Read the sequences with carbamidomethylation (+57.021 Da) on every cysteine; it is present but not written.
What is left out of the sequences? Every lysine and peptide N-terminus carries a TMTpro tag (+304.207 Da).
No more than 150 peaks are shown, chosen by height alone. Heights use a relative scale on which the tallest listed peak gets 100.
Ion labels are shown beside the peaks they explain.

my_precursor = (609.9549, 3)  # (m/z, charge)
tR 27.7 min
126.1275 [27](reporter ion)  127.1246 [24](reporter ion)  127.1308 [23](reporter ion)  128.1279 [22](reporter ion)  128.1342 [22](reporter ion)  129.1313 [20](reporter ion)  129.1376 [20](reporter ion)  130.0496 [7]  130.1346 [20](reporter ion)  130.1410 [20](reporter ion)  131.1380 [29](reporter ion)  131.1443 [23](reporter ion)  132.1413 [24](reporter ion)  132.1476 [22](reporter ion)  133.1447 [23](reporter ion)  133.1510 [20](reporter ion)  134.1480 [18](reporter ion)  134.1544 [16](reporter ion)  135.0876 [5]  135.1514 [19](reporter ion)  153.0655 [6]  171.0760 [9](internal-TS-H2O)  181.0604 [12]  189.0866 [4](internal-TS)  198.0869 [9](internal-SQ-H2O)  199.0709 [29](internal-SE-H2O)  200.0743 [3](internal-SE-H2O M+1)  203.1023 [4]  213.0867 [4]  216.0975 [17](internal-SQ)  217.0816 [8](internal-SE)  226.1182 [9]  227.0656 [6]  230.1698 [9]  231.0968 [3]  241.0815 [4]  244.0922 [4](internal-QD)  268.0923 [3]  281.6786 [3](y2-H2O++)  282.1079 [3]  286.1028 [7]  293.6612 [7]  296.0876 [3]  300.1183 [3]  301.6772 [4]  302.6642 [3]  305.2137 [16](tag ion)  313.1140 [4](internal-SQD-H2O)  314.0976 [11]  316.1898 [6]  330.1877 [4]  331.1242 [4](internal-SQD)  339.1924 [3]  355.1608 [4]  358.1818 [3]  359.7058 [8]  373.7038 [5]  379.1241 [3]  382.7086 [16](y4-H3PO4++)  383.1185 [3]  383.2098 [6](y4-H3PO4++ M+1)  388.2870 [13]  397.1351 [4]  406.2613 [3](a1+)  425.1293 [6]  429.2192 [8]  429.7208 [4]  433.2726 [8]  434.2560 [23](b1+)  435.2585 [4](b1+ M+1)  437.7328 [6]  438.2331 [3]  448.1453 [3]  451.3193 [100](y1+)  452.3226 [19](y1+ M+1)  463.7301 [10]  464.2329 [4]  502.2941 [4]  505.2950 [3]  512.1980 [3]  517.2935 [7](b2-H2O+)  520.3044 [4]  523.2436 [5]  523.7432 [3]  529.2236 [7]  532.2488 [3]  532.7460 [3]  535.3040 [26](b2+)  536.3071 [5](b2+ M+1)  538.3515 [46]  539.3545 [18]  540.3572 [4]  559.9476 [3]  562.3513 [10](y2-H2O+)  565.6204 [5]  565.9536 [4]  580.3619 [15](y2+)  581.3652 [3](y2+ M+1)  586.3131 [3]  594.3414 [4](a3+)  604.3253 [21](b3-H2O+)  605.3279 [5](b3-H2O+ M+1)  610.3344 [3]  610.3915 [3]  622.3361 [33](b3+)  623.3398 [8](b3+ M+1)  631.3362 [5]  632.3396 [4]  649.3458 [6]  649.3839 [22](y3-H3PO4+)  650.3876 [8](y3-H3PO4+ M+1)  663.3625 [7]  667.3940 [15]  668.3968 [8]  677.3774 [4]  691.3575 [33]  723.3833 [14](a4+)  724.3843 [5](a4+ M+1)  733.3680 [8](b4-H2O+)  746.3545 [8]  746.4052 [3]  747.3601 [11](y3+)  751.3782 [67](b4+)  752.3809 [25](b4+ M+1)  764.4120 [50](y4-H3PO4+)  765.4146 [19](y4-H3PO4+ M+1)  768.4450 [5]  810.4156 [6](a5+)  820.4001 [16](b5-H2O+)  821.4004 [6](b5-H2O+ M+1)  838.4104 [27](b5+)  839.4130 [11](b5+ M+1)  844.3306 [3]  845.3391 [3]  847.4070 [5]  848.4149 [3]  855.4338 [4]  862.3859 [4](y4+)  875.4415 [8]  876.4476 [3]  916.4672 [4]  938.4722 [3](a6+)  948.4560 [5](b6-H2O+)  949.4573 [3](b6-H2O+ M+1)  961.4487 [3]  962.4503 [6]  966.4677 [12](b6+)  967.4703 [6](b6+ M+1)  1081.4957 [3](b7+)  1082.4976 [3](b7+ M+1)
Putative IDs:
* ETSESQDS[+79.9663]EK | 99%
Formula: C59[13C]14H121N14[15N]4O33P | Calculated monoisotopic mass: 1826.8432 Da | Matched intensity: 70% | Cleavages seen: 9 of 9 | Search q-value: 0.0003 | Source protein: Small ribosomal subunit protein mS31 (MRPS31, Q92665) | Measured neutral mass: 1826.843 Da

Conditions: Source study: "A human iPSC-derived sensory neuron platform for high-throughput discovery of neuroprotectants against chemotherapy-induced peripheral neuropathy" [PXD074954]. Sample organism: Homo sapiens. Sample details: run type: fraction series; extract: Fe-NTA phosphopeptide enrichment; fraction: 7. Protease for the digest: trypsin. These are HCD spectra acquired on Orbitrap Ascend.